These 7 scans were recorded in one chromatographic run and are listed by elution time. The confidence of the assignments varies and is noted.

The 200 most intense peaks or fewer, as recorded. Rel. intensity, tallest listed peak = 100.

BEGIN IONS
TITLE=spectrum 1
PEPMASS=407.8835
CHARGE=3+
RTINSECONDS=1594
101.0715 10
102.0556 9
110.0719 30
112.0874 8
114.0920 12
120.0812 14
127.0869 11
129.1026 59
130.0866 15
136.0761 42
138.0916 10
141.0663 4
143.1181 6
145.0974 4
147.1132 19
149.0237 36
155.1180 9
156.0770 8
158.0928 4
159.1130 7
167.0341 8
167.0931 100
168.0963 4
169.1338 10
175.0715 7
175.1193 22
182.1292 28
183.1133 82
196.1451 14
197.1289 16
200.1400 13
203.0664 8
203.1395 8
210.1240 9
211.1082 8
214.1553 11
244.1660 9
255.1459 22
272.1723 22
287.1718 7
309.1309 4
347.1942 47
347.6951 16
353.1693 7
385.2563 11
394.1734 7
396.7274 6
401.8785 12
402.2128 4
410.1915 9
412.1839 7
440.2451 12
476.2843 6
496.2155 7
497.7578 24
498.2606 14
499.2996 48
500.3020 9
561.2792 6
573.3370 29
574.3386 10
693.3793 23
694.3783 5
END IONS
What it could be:
1. QVDSVH(cam)NLPR (very likely)
Modified residues: carbamidomethylation on H6
Peak annotations: 101.07 a_1 | 110.07 imm H | 112.09 imm R-NH3 | 158.09 y_1-NH3 | 175.12 y_1 | 200.14 a_2 | 210.12 b_2-H2O | 211.11 b_2-NH3 | 255.15 y_2-NH3 | 272.17 y_2 | 347.19 y_5(2+) | 347.70 y_5(2+) M+1 | 353.17 b_6-H2O(2+) | 385.26 y_3 | 396.73 y_6(2+) | 401.88 parent-H2O(3+) | 402.21 parent-H2O(3+) M+1 | 410.19 b_7-H2O(2+) | 412.18 b_4-H2O | 440.25 y_7(2+) | 496.22 int DSVH(cam) | 497.76 y_8(2+) | 498.26 y_8(2+) M+1 | 499.30 y_4 | 500.30 y_4 M+1 | 693.38 y_5 | 694.38 y_5 M+1

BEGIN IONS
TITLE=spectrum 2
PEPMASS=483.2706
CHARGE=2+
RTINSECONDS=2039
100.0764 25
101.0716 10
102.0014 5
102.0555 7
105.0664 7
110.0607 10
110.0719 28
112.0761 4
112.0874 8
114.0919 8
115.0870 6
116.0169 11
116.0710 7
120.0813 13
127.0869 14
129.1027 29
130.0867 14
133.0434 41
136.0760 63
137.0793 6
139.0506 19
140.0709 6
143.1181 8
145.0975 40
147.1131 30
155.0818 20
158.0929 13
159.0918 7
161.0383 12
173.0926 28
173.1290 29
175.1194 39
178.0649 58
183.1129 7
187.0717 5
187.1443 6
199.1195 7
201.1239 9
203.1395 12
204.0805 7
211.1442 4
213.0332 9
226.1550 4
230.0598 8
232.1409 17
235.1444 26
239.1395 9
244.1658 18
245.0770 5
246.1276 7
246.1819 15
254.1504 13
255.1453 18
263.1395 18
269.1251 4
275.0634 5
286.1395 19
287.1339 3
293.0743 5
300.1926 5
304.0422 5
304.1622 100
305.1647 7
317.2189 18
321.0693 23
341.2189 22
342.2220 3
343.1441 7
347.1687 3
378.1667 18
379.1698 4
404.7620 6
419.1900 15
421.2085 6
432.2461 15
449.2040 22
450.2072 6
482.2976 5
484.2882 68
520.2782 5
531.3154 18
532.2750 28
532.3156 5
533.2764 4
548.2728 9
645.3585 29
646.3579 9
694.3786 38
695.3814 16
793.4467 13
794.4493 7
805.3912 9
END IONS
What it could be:
1. ATVYVDAVK (near certain)
Modified residues: none
Peak annotations: 129.10 y_1-H2O | 130.09 y_1-NH3 | 136.08 imm Y | 137.08 imm Y M+1 | 145.10 a_2 | 147.11 y_1 | 155.08 b_2-H2O | 173.09 b_2 | 244.17 a_3 | 246.18 y_2 | 254.15 b_3-H2O | 286.14 int VDA | 300.19 y_3-NH3 | 317.22 y_3 | 378.17 int YVD | 379.17 int YVD M+1 | 432.25 y_4 | 449.20 int YVDA | 450.21 int YVDA M+1 | 531.32 y_5 | 532.32 y_5 M+1 | 694.38 y_6 | 695.38 y_6 M+1 | 793.45 y_7 | 794.45 y_7 M+1

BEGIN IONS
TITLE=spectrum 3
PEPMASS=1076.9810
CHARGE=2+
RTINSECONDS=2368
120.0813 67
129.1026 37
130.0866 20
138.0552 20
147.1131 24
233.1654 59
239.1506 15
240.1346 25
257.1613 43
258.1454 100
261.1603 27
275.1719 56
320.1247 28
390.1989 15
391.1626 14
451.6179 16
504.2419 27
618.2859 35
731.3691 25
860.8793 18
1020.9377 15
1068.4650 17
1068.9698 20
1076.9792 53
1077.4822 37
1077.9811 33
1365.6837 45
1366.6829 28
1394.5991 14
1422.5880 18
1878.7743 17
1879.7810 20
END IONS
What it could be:
1. IFGDAC(cam)DNC(cam)RNVLNNDQK (very likely)
Modified residues: carbamidomethylation on C6 and carbamidomethylation on C9
Peak annotations: 120.08 imm F | 129.10 y_1-H2O | 130.09 y_1-NH3 | 147.11 y_1 | 233.17 a_2 | 257.16 y_2-H2O | 258.15 y_2-NH3 | 261.16 b_2 | 275.17 y_2 | 320.12 int FGD | 390.20 y_3 | 391.16 int FGDA | 504.24 b_5 | 618.29 y_5 | 731.37 y_6 | 860.88 y_14(2+) | 1068.47 parent-NH3(2+) | 1068.97 parent-NH3(2+) M+1 | 1076.98 parent(2+) | 1077.48 parent(2+) M+1 | 1077.98 parent(2+) M+2 | 1394.60 a_12 | 1422.59 b_12 | 1878.77 b_16 | 1879.78 b_16 M+1

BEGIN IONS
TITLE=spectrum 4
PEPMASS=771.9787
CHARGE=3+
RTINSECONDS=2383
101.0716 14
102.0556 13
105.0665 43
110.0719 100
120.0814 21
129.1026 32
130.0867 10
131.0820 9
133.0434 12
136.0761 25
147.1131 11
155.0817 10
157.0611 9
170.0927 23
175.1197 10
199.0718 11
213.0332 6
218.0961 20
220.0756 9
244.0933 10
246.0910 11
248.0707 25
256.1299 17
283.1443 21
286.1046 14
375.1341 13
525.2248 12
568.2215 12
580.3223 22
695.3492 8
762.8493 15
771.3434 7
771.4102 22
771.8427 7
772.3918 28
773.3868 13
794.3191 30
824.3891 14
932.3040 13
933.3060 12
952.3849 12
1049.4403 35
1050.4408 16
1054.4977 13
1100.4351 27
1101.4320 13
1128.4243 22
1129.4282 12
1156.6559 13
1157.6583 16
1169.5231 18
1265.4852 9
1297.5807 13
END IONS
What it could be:
1. SC(cam)ESDSPFPVHPGTPEC(cam)C(cam)TK + a sodium ion in place of a proton (+21.982 Da) (site open) (toss-up)
Peak annotations: 102.06 imm E | 110.07 imm H | 120.08 imm F | 129.10 y_1-H2O | 130.09 y_1-NH3 | 133.04 imm C(cam) | 147.11 y_1 | 155.08 int PG | 220.08 a_2 | 248.07 b_2 | 256.13 int PGT | 525.22 y_9(2+) | 568.22 y_4 | 794.32 y_6 | 932.30 b_8 | 933.31 b_8 M+1 | 952.38 y_8 | 1049.44 y_9 | 1050.44 y_9 M+1 | 1100.44 a_10 | 1101.43 a_10 M+1 | 1128.42 b_10 | 1129.43 b_10 M+1 | 1265.49 b_11

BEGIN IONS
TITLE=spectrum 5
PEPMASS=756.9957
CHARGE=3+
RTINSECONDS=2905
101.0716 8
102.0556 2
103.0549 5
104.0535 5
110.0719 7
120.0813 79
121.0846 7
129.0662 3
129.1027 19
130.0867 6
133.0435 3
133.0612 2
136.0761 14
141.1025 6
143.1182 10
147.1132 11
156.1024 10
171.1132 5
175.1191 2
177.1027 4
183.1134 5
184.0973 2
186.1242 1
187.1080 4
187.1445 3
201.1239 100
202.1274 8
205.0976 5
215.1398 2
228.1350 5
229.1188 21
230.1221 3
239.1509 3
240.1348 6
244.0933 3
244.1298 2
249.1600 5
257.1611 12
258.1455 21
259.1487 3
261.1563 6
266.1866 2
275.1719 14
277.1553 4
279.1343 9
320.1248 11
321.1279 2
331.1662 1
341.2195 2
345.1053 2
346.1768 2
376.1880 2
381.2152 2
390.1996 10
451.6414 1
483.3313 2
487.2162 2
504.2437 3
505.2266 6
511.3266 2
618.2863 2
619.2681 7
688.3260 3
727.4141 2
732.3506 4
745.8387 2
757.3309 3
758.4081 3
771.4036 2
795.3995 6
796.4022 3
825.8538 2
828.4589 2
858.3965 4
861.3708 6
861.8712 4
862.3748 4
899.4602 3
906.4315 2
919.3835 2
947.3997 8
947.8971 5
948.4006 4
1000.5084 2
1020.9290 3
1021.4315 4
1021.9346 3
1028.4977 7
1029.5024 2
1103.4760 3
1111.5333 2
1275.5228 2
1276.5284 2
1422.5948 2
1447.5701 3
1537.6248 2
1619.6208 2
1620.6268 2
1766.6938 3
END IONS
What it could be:
1. DIFGDAC(cam)DNC(cam)RNVLNN(deam)DQK (toss-up)
2. DIFGDAC(cam)DNC(cam)RNVLN(deam)NDQK (long shot)
Peak annotations, taking the likeliest candidate: 101.07 imm Q | 120.08 imm F | 121.08 imm F M+1 | 129.10 y_1-H2O | 130.09 y_1-NH3 | 133.04 imm C(cam) | 147.11 y_1 | 177.10 int FG-CO | 201.12 a_2 | 202.13 a_2 M+1 | 205.10 int FG | 228.14 int LN | 229.12 b_2 | 230.12 b_2 M+1 | 244.09 int DQ | 257.16 y_2-H2O | 258.15 y_2-NH3 | 259.15 y_2-NH3 M+1 | 275.17 y_2 | 320.12 int FGD | 321.13 int FGD M+1 | 345.11 int NN(deam)D | 376.19 b_3 | 390.20 y_3 | 487.22 y_4-H2O | 505.23 y_4 | 619.27 b_6 | 688.33 y_11(2+) | 732.35 y_6 | 745.84 y_12(2+) | 825.85 b_14(2+) | 861.37 y_14(2+) | 861.87 y_14(2+) M+1 | 862.37 y_14(2+) M+2 | 947.40 y_16(2+) | 947.90 y_16(2+) M+1 | 948.40 y_16(2+) M+2 | 1020.93 y_17(2+) | 1021.43 y_17(2+) M+1 | 1021.93 y_17(2+) M+2 | 1537.62 b_13

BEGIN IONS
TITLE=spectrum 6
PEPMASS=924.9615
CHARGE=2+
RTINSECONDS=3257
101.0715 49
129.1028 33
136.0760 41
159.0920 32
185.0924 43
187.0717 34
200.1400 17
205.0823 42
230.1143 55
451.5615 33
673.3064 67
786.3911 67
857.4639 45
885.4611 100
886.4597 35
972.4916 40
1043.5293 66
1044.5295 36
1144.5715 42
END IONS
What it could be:
1. TWRNDLVSATTTQVADA (very likely)
Modified residues: none
Peak annotations: 101.07 imm Q | 159.09 imm W | 187.07 y_2-H2O | 205.08 y_2 | 230.11 int TQ | 673.31 b_5 | 786.39 b_6 | 857.46 a_7 | 885.46 b_7 | 886.46 b_7 M+1 | 972.49 b_8 | 1043.53 b_9 | 1044.53 b_9 M+1 | 1144.57 b_10

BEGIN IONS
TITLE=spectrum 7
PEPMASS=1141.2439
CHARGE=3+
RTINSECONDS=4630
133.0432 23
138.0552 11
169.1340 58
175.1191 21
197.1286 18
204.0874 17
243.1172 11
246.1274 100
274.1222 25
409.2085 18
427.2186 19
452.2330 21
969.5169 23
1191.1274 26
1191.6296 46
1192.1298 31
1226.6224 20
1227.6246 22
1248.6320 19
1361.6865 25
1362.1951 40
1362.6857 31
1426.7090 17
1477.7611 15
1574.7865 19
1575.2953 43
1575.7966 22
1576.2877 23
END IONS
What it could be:
1. C(cam)LPVTEPEN(deam)GRLISSALELDQEYTFGQVVR (very likely)
Modified residues: carbamidomethylation on C1 and deamidation on N9
Peak annotations: 133.04 a_1 | 169.13 int PV-CO | 175.12 y_1 | 197.13 int PV | 246.13 a_2 | 274.12 b_2 | 427.22 int PVTE | 452.23 b_4-H2O | 969.52 y_8 | 1191.13 y_21(2+) | 1191.63 y_21(2+) M+1 | 1192.13 y_21(2+) M+2 | 1226.62 y_10 | 1227.62 y_10 M+1 | 1248.63 y_22(2+) | 1361.69 y_24(2+) | 1362.20 y_24(2+) M+1 | 1362.69 y_24(2+) M+2

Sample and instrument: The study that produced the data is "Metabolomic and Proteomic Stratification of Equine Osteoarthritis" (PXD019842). The specimen is from Equus caballus. Conditions of this sample: material: synovial fluid; extract: ProteoMiner depleted. Proteins were proteolysed with trypsin. Spectra from Q Exactive.